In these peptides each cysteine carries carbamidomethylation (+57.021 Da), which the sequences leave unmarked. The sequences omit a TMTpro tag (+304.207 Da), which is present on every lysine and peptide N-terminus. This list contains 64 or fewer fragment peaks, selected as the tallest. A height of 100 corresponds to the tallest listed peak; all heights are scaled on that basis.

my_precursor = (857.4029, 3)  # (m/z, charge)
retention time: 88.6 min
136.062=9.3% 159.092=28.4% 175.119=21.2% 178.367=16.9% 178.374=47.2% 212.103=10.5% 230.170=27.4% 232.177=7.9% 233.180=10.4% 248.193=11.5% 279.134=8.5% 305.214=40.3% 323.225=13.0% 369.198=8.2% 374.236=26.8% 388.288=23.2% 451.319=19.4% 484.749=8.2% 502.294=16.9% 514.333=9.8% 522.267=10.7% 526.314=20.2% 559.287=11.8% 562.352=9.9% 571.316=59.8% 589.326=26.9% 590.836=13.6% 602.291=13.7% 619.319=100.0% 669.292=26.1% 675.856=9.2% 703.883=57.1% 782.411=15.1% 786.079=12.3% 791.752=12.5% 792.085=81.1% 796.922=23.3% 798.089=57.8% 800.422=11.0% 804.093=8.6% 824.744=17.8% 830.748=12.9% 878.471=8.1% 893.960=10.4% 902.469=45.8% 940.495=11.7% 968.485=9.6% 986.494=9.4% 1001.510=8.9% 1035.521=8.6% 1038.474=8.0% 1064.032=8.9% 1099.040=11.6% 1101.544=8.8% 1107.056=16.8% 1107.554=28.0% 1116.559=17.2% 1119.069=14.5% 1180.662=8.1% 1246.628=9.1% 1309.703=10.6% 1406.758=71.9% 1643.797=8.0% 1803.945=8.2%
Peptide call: S[Phospho]QS[Phospho]PNWPEEKPPSYR 0.99
Modifications: phosphorylation on S1 and phosphorylation on S3
Formula: C96[13C]14H168N24[15N]4O38P2
Matched intensity: 41%
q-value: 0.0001
Source protein: Immunoglobulin-like domain-containing receptor 1 (Ildr1, Q8CBR1)
Measured neutral mass: 2569.187 Da
Residues the ladder does not order: S1-S3, P4-N5, P12-Y14
What each peak is:
* 619.319 = y5
* 1406.758 = y9
* 703.883 = y9 2+
* 902.469 = y12 2+
* 305.214 = cleaved tag
* 159.092 = immonium W
* 669.292 = b3-H3PO4
* 796.922 = y10 2+
* 175.119 = y1
* 526.314 = y6 2+
* 824.744 = precursor-H3PO4 3+
* 502.294 = b2-H3PO4
* 602.291 = y5-NH3
* 590.836 = y7 2+
* 522.267 = y4
* 1309.703 = y8
* 893.960 = y12-NH3 2+
* 1803.945 = y12
* 1180.662 = y7

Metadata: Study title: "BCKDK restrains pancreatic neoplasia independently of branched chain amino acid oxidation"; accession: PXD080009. Taxon: Mus musculus. Sample conditions: material: pancreas tissue; extract: phosphopeptide enrichment (Fe-NTA). Enzymatic digestion was performed using trypsin. Note that the data were acquired on Orbitrap Fusion Lumos with HCD fragmentation.